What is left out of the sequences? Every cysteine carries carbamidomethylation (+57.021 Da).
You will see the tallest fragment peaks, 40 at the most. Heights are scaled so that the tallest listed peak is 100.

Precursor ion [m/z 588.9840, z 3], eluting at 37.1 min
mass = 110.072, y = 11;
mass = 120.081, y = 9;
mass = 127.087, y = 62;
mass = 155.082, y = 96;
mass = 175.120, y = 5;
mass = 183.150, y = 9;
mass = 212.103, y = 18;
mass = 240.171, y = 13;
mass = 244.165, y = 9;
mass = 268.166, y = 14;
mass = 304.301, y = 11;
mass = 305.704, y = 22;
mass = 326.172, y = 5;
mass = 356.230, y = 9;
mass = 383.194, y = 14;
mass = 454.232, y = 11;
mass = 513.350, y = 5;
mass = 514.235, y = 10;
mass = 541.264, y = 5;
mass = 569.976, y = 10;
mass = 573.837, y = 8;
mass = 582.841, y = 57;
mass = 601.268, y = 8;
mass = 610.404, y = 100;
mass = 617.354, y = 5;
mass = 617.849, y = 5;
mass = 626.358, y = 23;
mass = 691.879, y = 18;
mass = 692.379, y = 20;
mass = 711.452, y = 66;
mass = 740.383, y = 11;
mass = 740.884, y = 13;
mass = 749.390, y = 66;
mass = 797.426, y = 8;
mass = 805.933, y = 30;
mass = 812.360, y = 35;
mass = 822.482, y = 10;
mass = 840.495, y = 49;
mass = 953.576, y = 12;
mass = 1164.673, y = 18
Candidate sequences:
#1 GPIDMSPNIETPLRPK (99%)
Modifications: none; Elemental formula: C77H129N21O24S; Calculated monoisotopic mass: 1763.9240 Da; Explained intensity: 95%; Bond coverage: 12 of 15; Protein's organism: Homo sapiens; Order taken from the database: P7-N8, L13-R14, P15-K16
Fragment matches: 244.165 [y2], 513.350 [y4], 610.404 [y5], 305.704 [y5++], 711.452 [y6], 356.230 [y6++], 840.495 [y7], 953.576 [y8], 1164.673 [y10], 582.841 [y10++], 626.358 [y11++], 691.879 [y12++], 749.390 [y13++], 805.933 [y14++], 569.976 [y15+++], 155.082 [b2], 268.166 [b3], 383.194 [b4], 514.235 [b5], 601.268 [b6], 812.360 [b8], 822.482 [y7-H2O], 573.837 [y10-H2O++], 617.354 [y11-H2O++], 617.849 [y11-NH3++], 740.383 [y13-H2O++], 740.884 [y13-NH3++], 797.426 [y14-NH3++], 127.087 [a2], 240.171 [a3], 212.103 [int(PN)], 326.172 [int(PID)], 454.232 [int(PNIE)], 692.379 [y12++ 13C]

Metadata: Sample from Homo sapiens. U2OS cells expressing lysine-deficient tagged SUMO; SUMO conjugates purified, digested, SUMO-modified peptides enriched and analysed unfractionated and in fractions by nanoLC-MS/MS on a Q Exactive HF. Sample conditions: strain: U2OS; material: cells; method: Q Exactive HF; fraction: F5. Digested with trypsin. The experiment used HCD for fragmentation.